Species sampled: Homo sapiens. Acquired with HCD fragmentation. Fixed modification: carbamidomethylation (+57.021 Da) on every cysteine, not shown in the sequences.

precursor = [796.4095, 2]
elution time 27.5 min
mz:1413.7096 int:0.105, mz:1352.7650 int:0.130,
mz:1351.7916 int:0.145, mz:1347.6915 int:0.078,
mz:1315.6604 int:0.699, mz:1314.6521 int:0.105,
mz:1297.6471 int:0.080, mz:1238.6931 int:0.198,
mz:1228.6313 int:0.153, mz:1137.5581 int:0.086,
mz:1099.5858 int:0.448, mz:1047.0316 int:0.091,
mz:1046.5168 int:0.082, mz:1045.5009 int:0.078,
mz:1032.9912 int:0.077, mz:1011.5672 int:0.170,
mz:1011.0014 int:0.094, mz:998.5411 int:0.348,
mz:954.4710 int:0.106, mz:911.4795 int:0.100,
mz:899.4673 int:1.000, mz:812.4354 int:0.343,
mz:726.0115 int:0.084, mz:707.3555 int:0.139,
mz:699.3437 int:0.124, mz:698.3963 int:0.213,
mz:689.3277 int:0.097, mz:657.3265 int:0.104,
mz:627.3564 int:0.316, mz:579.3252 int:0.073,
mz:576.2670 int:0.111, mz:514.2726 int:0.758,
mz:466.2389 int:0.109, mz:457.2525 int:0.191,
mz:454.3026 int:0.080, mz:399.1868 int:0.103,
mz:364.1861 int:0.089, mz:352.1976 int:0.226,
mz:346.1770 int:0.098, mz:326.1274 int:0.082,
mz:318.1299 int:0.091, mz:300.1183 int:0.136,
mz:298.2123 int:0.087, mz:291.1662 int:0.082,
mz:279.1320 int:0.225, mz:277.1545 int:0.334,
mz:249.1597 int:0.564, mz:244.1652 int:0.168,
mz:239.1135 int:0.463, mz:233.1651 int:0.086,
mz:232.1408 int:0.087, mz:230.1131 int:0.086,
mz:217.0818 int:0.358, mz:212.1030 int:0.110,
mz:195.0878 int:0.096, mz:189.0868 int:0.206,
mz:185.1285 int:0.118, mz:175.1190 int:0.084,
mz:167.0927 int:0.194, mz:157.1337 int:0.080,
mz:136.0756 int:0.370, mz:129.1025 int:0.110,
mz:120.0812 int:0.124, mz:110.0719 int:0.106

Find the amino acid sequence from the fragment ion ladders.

The 2+ precursor ion, m/z 796.4095, has neutral mass 1590.804 Da.

Take water plus a proton (19.018) as the start and read the y series from the C-terminus:
y1 175.1190: +156.1012 = R
y2 232.1408: +57.0218 = G
y4 457.2525: +225.1117 = maybe P + Q; order not shown
y5 514.2726: +57.0201 = G
y6 627.3564: +113.0838 = L/I
y7 698.3963: +71.0399 = A
y8 812.4354: +114.0391 = N
y9 899.4673: +87.0319 = S
y10 998.5411: +99.0738 = V
y11 1099.5858: +101.0447 = T
y12 1228.6313: +129.0455 = E
y13 1315.6604: +87.0291 = S
From the final y ion to the whole peptide (MH+): 276.15 = maybe L/I + Y; order not shown

b ladder (N-terminus first), start = proton (1.007):
b2 277.1545: +276.1472 = maybe L/I + Y; order not shown
b3 364.1861: +87.0316 = S

So far the sequence reads [276.1472 Da]SETVSNALG[225.1117 Da]GR, with masses in place of the unread parts. Leu and Ile weigh the same, so both are written L.

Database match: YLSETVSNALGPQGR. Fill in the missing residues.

Gap 276.1472 -> YL (276.147)
Gap 225.1117 -> PQ (225.111)
Whole peptide: calculated 1590.800 Da, measured 1590.804.

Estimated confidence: secure
Identified fragments: 899.47 [y9+]; 514.27 [y5+]; 1315.66 [y13+]; 249.16 [a2+]; 1099.59 [y11+]; 136.08 [immonium Y]; 217.08 [internal SE]; 998.54 [y10+]; 812.44 [y8+]; 277.15 [b2+]; 627.36 [y6+]; 698.40 [y7+]; 189.09 [internal SE-CO]; 457.25 [y4+]; 1228.63 [y12+]; 300.12 [internal SET-H2O]; 185.13 [internal AL]; 576.27 [b5-H2O+]; 346.18 [b3-H2O+]; 318.13 [internal SET]; 364.19 [b3+]; 232.14 [y2+]; 175.12 [y1+]; 1297.65 [y13-H2O+]; 157.13 [internal AL-CO]